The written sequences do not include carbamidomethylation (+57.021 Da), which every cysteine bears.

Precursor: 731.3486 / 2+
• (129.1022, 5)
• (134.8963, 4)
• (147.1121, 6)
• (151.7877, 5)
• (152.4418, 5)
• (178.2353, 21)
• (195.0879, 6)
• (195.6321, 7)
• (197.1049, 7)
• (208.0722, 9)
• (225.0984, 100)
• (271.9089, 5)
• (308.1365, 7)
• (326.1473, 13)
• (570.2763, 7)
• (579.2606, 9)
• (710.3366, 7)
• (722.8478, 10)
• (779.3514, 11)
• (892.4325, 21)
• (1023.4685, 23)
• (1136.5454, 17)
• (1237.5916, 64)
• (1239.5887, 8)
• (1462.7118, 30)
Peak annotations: 225.0984 b2, 1237.5916 y11, 1023.4685 y9, 892.4325 y8, 1136.5454 y10, 326.1473 b3, 779.3514 y7, 722.8478 prec-17^2, 579.2606 y5, 308.1365 b3-18, 197.1049 a2, 570.2763 b5, 147.1121 y1, 129.1022 y1-18
Best hit: SHTLMLAESESEK
Match confidence: confident, 99%
Other contenders: nothing close
Modified residues: none
Calculated mass: 1460.6817 Da
Mass error: +0.6 ppm
Explained intensity: 74%
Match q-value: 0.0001
Order taken from the database: S1-H2, A7-E8, S9-E12

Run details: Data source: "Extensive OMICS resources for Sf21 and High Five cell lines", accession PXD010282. Species in the dataset: Spodoptera frugiperda and Trichoplusia ni. Experimental condition: strain: High Five; material: cells; extract: tryptic peptides, high pH reversed-phase prefractionated; method: MaxQuant Andromeda peak list, HCD FTMS. Digestion was done with trypsin. Fragment m/z values are singly charged equivalents where a charge could be assigned, and as recorded otherwise.